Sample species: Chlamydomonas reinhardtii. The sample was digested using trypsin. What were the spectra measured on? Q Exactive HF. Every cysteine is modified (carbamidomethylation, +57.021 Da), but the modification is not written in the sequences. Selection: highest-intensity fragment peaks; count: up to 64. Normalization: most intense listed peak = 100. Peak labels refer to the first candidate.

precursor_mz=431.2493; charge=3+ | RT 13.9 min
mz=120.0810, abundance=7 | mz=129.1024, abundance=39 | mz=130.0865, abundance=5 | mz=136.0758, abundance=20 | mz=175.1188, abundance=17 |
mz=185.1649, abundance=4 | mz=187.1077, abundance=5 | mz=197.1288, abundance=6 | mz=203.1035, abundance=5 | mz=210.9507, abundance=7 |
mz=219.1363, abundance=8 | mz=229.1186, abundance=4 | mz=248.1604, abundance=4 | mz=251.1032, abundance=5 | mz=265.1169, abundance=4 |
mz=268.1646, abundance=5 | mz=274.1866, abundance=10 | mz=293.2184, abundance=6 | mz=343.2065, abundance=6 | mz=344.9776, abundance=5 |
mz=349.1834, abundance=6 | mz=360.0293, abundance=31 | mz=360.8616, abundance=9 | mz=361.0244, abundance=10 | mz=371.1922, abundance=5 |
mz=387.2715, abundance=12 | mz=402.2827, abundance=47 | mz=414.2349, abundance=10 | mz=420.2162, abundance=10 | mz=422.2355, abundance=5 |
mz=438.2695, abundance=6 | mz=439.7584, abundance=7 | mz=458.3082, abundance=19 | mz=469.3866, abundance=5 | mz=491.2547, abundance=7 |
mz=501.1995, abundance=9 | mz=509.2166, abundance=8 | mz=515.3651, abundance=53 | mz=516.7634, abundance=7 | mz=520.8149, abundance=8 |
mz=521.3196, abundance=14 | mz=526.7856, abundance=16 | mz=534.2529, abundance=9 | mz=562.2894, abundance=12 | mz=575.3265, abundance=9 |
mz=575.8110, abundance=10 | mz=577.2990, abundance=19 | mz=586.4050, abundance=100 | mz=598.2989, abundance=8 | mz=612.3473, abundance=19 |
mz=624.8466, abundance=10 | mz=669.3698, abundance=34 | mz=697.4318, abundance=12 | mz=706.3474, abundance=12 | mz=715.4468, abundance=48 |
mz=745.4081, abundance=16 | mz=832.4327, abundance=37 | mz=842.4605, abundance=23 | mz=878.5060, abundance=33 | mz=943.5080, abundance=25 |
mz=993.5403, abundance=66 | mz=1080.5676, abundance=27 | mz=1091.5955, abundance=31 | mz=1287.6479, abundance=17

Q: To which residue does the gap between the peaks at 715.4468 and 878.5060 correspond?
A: The interval measures 163.0592 and matches tyrosine (Y), residue mass 163.0633.

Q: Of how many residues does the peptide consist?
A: The peptide has 11 residues.

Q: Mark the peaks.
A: 402.2827 = y3+ +VRK | 515.3651 = y4+ +I | 586.4050 = y5+ +A | 715.4468 = y6+ +E | 878.5060 = y7+ +Y | 439.7584 = y7++ | 993.5403 = y8+ +D | 414.2349 = b4+ | 577.2990 = b5+ +Y | 706.3474 = b6+ +E | 129.1024 = y1-H2O+ | 130.0865 = y1-NH3+ | 697.4318 = y6-H2O+ | 136.0758 = imm. Y

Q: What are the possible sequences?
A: AKVDYEAIVRK (confidence 0.99)